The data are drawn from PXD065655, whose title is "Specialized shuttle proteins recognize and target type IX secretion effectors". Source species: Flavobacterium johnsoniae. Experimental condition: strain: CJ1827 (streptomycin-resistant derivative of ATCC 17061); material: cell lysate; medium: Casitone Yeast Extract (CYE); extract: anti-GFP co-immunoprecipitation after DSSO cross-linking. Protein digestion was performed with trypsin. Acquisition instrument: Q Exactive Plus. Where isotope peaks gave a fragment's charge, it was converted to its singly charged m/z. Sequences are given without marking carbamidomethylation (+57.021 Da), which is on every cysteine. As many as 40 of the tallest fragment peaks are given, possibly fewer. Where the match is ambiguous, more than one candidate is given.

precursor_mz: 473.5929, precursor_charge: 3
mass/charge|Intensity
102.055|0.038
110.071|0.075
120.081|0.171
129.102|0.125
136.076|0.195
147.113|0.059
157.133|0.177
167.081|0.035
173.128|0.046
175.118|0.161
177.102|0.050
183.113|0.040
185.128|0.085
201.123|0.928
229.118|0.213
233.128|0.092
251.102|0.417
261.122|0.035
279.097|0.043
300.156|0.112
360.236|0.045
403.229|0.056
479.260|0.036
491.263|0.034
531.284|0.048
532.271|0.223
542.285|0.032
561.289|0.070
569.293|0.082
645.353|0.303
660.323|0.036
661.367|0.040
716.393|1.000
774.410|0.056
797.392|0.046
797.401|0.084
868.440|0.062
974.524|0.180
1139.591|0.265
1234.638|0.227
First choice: AIPYSIDKLQDR (0.98)
Mods: none
Matched intensity: 29%
Backbone bonds with an ion: 7 of 11
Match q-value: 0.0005
Protein match: Large ribosomal subunit assembly factor BipA (bipA, A0A1M5JGF5)
Protein's organism: Flavobacterium johnsoniae
Measured neutral mass: 1417.757 Da
Residues whose order the peaks leave open: A1-I2, D7-K8, L9-D11
Labelled peaks: {"b6": 645.353, "y10": 1234.638, "b5": 532.271, "imm Y": 136.076, "y8": 974.524, "a2": 157.133, "y1": 175.118, "b2": 185.128, "y9^2+": 569.293, "y6": 774.410, "y4": 531.284, "y8-NH3^2+": 479.260}